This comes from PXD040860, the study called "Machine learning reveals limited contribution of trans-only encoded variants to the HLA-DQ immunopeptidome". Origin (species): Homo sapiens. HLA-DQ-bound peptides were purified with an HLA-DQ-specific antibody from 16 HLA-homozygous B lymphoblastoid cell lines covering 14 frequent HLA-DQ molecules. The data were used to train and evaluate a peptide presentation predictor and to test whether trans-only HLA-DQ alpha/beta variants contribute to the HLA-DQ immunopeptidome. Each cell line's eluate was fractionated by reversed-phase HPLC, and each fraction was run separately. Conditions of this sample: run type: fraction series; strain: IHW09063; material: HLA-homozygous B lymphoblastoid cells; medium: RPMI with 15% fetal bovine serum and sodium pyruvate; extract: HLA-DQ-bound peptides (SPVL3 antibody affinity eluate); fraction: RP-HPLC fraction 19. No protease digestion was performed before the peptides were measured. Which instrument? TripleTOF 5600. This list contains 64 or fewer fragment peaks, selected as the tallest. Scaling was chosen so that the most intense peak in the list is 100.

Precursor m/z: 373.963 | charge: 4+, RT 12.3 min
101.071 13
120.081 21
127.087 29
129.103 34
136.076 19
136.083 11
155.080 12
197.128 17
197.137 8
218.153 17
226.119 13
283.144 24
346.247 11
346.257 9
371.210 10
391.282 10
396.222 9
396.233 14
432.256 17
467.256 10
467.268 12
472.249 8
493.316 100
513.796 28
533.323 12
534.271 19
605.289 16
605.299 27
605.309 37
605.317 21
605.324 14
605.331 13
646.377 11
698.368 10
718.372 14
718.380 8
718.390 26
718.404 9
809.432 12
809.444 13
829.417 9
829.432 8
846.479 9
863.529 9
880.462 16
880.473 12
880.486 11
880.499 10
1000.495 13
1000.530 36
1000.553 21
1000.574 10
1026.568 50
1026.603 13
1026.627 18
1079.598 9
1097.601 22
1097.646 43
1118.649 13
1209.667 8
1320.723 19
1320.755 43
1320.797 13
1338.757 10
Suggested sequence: GPQIAYVRDFKAK - near certain
Modified residues: none
Bond coverage: 9 of 12
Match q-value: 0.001
Taxon: Homo sapiens
Peak labels: 101.071 = imm(Q); 120.081 = imm(F); 127.087 = a2; 129.103 = y1-H2O; 136.076 = imm(Y); 155.080 = b2; 218.153 = y2; 226.119 = internal-PQ; 283.144 = b3; 346.247 = y3; 371.210 = internal-VRD; 396.222 = b4; 432.256 = y7²⁺; 467.256 = b5; 493.316 = y4; 513.796 = y8²⁺; 534.271 = internal-YVRD; 718.404 = y12²⁺; 846.479 = y7-NH3; 863.529 = y7; 1000.530 = b9; 1026.568 = y8; 1079.598 = y9-H2O; 1097.601 = y9; 1320.755 = y11-H2O; 1338.757 = y11